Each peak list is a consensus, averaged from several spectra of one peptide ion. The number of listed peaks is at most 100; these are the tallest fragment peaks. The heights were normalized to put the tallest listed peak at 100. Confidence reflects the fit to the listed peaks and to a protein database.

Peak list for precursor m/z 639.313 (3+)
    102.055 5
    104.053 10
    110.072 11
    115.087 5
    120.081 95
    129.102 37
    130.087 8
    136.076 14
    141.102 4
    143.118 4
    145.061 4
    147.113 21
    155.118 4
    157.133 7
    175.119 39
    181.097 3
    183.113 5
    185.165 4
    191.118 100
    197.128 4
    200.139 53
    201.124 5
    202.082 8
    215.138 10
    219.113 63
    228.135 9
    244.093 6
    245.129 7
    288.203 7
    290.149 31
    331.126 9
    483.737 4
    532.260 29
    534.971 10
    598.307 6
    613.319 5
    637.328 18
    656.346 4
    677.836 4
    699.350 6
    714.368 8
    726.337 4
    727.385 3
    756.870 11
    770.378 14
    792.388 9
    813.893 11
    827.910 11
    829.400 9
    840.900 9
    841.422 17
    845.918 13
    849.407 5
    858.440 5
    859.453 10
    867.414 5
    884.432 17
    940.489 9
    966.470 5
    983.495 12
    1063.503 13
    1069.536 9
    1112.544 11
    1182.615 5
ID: AFAASNELEVNATHK[Carbamyl]DR (confidence 99%)
Modifications: carbamylation on K15
Matched intensity: 54%
Protein match: Aconitate hydratase A (acnA, P25516)
Taxon: Escherichia coli
What each peak is:
175.119 → y1
598.307 → y4
699.350 → y5
770.378 → y6
884.432 → y7
983.495 → y8
1112.544 → y9
613.319 → y10^2
677.836 → y11^2
849.407 → y15^2
219.113 → b2
290.149 → b3
813.893 → b15^2
867.414 → y7-NH3
966.470 → y8-NH3
483.737 → y8-NH3^2
726.337 → y12-NH3^2
840.900 → y15-NH3^2
191.118 → a2
202.082 → internal SN
244.093 → internal NE
331.126 → internal SNE
102.055 → imm E
110.072 → imm H
120.081 → imm F

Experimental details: Sampled organism(s): Escherichia coli. The spectra were recorded with HCD fragmentation.